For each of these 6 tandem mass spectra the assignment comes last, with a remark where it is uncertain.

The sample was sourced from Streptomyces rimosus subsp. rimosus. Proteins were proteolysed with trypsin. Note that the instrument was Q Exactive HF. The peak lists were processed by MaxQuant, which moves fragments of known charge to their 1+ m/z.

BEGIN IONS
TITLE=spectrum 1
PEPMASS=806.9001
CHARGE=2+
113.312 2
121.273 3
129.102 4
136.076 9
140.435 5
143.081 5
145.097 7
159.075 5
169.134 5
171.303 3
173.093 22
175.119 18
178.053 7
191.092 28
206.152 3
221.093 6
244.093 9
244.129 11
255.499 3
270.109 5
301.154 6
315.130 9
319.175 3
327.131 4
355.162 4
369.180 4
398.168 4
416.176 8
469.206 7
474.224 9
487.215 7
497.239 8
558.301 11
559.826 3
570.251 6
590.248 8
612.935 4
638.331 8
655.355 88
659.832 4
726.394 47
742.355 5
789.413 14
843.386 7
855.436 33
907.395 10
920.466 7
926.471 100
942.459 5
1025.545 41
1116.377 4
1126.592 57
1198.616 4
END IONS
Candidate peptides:
  TAAGN[+0.9840]ATVAEAPPAASGR (prob. 90%)
Calculated mass: 1611.7853 Da
Intensity explained: 74%
Bond coverage: 13 of 17
Source protein: CHAD domain protein (SRIMR7_16460, A0ABY3Z1B8)
Assignments: y1 at 175.119, y3 at 319.175, y6 at 558.301, y7 at 655.355, y8 at 726.394, y9 at 855.436, y10 at 926.471, y11 at 1025.545, y12 at 1126.592, b2 at 173.093, b3 at 244.129, b4 at 301.154, b5 at 416.176, b6 at 487.215, y7-NH3 at 638.331, b5-H2O at 398.168, b6-H2O at 469.206, b7-H2O at 570.251, a2 at 145.097, AA internal at 143.081, AS internal at 159.075, AGN[+0.9840] internal at 244.093, AAGN[+0.9840] internal at 315.130, AEAP internal at 369.180

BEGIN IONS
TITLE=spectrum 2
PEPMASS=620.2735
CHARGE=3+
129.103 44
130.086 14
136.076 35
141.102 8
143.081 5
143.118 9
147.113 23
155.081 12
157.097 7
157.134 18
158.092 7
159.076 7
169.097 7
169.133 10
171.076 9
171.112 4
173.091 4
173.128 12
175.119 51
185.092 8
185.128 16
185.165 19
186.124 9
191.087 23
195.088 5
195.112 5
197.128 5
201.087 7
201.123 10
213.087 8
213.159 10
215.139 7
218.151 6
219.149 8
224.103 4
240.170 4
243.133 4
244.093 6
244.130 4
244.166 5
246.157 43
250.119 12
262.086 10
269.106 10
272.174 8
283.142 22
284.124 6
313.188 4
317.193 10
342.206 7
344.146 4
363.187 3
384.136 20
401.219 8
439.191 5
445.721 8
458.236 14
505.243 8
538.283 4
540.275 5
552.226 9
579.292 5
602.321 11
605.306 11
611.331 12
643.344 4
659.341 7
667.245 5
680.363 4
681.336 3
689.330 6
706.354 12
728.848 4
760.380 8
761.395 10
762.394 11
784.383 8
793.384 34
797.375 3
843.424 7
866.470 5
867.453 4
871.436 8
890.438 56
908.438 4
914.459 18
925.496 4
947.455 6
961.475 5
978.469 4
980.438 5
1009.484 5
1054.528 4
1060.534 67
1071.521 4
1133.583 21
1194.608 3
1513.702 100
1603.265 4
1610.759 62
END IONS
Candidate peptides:
  MHDPAN[+0.9840]GGSTPSTFPDAR (prob. 90%)
Calculated mass: 1857.7952 Da
Intensity explained: 24%
Bond coverage: 11 of 17
Source protein: Uncharacterized protein (SRIMR7_34665, A0ABY3ZAV5)
Assignments: y1 at 175.119, y2 at 246.157, y4 at 458.236, y5 at 605.306, y6 at 706.354, y7 at 793.384, y8 at 890.438, y8++ at 445.721, b2 at 269.106, b3 at 384.136, b5 at 552.226, b6 at 667.245, y1-NH3 at 158.092, y6-NH3 at 689.330, AN[+0.9840]G internal at 244.093, DPA internal at 284.124

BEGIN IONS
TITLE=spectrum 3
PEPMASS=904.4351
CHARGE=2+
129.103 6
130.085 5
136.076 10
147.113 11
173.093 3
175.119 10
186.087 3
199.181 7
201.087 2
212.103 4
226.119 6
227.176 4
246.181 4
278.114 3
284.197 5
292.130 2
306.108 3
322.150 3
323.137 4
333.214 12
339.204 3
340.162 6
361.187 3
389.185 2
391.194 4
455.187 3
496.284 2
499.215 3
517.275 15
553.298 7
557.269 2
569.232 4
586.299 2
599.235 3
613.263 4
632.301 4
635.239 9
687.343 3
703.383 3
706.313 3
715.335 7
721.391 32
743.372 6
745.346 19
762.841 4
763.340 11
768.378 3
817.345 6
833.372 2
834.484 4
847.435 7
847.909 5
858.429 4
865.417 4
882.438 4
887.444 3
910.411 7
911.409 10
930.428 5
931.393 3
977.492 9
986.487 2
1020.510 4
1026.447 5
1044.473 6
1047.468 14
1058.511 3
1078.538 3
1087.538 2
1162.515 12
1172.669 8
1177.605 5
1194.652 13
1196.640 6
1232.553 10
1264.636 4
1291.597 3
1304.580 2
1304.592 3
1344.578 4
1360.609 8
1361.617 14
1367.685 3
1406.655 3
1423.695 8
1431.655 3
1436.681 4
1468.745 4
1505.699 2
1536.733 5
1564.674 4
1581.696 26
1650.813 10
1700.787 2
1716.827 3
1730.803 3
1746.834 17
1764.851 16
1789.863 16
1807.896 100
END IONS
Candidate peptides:
  LLGYGAANHFMDAAAER with an M+1 precursor (prob. 95%)
Calculated mass: 1805.8519 Da
Intensity explained: 19%
Bond coverage: 10 of 16
Source protein: Phthiocerol/phenolphthiocerol synthesis polyketide synthase type I PpsE (ppsE3, A0ABY3ZBR3)
Assignments: y1 at 175.119, y5 at 517.275, y6 at 632.301, y7 at 763.340, y8 at 910.411, y9 at 1047.468, y11 at 1232.553, y13 at 1360.609, b2 at 227.176, b3 at 284.197, b8-NH3 at 743.372, a2 at 199.181, imm Y at 136.076, y8 isotope at 911.409, y13 isotope at 1361.617

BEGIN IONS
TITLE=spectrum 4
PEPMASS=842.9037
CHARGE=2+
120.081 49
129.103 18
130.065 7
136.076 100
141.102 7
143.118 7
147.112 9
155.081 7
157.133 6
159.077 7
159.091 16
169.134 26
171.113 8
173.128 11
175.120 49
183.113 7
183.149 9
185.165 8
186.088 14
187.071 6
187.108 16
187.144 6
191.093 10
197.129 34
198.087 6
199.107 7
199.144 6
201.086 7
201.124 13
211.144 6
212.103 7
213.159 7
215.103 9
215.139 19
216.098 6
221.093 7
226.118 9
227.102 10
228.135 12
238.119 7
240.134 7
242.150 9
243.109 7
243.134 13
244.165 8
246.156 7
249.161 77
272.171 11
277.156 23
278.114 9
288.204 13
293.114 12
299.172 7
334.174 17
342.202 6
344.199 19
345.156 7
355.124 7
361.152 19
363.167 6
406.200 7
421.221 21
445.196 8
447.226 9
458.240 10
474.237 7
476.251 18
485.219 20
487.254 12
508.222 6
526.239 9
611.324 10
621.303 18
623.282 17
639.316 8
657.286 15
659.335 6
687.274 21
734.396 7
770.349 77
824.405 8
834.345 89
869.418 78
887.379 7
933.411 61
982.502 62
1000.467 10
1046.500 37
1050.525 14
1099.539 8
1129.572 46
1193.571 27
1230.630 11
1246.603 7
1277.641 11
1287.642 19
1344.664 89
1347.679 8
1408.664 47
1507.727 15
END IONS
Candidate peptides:
  IYGGTFLVFSDYM[+15.9949]R (prob. 99%)
Calculated mass: 1683.7967 Da
Intensity explained: 61%
Bond coverage: 9 of 13
Source protein: Transketolase (tkt, A0ABY3Z9W4)
Assignments: y1 at 175.120, y3 at 485.219, y5 at 687.274, y6 at 834.345, y7 at 933.411, y8 at 1046.500, y9 at 1193.571, y12 at 1408.664, b2 at 277.156, b3 at 334.174, b6 at 639.316, y3-CH4SO at 421.221, y5-CH4SO at 623.282, y6-CH4SO at 770.349, y7-CH4SO at 869.418, y8-CH4SO at 982.502, y9-CH4SO at 1129.572, y11-CH4SO at 1287.642, y12-CH4SO at 1344.664, y13-CH4SO at 1507.727, b5-H2O at 474.237, b6-H2O at 621.303, b7-H2O at 734.396, a2 at 249.161, a6 at 611.324, GGT-H2O internal at 198.087, GGT internal at 216.098, YGG internal at 278.114, GGTF internal at 363.167, imm F at 120.081, imm Y at 136.076

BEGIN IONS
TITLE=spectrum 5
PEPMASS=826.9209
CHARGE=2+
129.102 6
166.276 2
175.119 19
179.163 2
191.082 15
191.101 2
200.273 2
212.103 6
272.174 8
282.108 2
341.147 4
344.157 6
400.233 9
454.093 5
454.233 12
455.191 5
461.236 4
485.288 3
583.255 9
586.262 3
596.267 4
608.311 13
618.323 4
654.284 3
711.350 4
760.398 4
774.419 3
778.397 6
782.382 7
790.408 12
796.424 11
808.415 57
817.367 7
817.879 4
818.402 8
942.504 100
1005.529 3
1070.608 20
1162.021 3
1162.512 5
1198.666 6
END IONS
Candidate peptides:
  [+57.0215]-GPDQQKPAGVLSGGER (prob. 35%)
Assignments: y1 at 175.119, y6 at 618.323, y8 at 774.419, y10 at 942.504, y11 at 1070.608, y12 at 1198.666, b2 at 212.103, b4 at 455.191, b5 at 583.255, b6 at 711.350, b7 at 808.415, y3-NH3 at 344.157, p-NH3++ at 818.402, PDQ internal at 341.147

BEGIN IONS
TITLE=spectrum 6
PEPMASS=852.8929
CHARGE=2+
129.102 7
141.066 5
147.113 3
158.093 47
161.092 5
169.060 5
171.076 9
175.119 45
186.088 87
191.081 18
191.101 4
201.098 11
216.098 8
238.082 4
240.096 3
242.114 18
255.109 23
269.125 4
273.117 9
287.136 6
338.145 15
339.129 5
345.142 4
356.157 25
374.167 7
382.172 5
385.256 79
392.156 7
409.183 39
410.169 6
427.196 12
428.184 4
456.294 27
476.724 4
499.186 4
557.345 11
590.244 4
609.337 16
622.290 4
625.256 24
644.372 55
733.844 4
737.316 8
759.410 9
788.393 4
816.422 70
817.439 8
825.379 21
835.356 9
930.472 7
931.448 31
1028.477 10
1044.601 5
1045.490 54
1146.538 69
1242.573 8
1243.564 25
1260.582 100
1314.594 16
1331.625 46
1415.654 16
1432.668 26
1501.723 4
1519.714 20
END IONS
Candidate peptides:
  NASTANTNN[+0.9840]GDSTAPLR (prob. 98%)
Calculated mass: 1703.7711 Da
Intensity explained: 73%
Bond coverage: 13 of 16
Source protein: DNA-directed RNA polymerase subunit beta (rpoB, A0ABY3Z409)
Assignments: y1 at 175.119, y3 at 385.256, y4 at 456.294, y5 at 557.345, y6 at 644.372, y8 at 816.422, y9 at 931.448, y10 at 1045.490, y11 at 1146.538, y12 at 1260.582, y13 at 1331.625, y14 at 1432.668, b2 at 186.088, b3 at 273.117, b4 at 374.167, y12-H2O at 1242.573, y12-NH3 at 1243.564, y13-NH3 at 1314.594, y14-NH3 at 1415.654, b2-NH3 at 169.060, b3-H2O at 255.109, b4-H2O at 356.157, b5-H2O at 427.196, a2 at 158.093, NT internal at 216.098, TAN-H2O internal at 269.125, TAN internal at 287.136